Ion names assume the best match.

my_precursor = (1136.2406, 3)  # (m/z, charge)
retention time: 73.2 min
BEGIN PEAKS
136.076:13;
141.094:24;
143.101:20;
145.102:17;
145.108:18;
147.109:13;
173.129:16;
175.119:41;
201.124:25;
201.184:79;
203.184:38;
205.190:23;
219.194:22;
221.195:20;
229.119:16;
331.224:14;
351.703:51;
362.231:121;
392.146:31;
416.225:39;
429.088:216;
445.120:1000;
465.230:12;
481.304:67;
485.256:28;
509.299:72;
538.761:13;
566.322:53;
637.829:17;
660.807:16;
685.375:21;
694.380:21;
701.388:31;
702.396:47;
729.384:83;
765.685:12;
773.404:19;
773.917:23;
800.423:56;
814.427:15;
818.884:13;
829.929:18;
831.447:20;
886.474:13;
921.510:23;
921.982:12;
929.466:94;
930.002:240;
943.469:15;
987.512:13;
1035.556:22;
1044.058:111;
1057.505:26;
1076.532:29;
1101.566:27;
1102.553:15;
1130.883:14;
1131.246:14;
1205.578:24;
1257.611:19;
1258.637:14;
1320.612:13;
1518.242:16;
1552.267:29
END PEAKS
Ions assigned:
y1+ +R 175.119
y2+ +R 331.224
y6+ 702.396
y6++ 351.703
y7+ +E 831.447
y7++ 416.225
y11++ 637.829
y12++ +L 694.380
y14++ +SA 773.404
y15++ +L 829.929
y16++ +L 886.474
y17++ +S 930.002
y18++ +D 987.512
y19++ +L 1044.058
y20++ +D 1101.566
b1+ +(itraq8)-G 362.231
b2+ +F 509.299
b3+ +G 566.322
b4+ +Y 729.384
b5+ +A 800.423
b6+ +E 929.466
b7+ +F 1076.532
b8+ +E 1205.578
b9+ +D 1320.612
y4-NH3+ 485.256
y6-NH3+ 685.375
y7-NH3+ 814.427
y8-NH3+ 943.469
y9-NH3+ 1057.505
y11-NH3+ 1257.611
y19-NH3++ 1035.556
a2+ 481.304
a4+ 701.388
int. SL-CO 173.129
int. SL 201.124
int. DL 229.119
int. FED 392.146
imm(Y) 136.076
y14++ isotope 773.917
Suggested sequence: (itraq8)-GFGYAEFEDLDSLLSALSLNEESLGNRR (prob. 99%)
PTMs: an iTRAQ 8-plex tag on the N-terminus
Theoretical neutral mass: 3405.6995 Da
Precursor mass error: +0.1 ppm
Backbone bonds with an ion: 20 of 27
Protein: Eukaryotic translation initiation factor 4B (Eif4b, Q5RKG9)

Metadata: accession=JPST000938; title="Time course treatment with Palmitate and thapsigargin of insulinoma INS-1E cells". This sample is of Rattus rattus origin. Sample details: material: INS-1E insulinoma cells; strain: INS-1E. The proteins had been digested by trypsin. Spectra from LTQ Orbitrap Velos, fragmentation method HCD.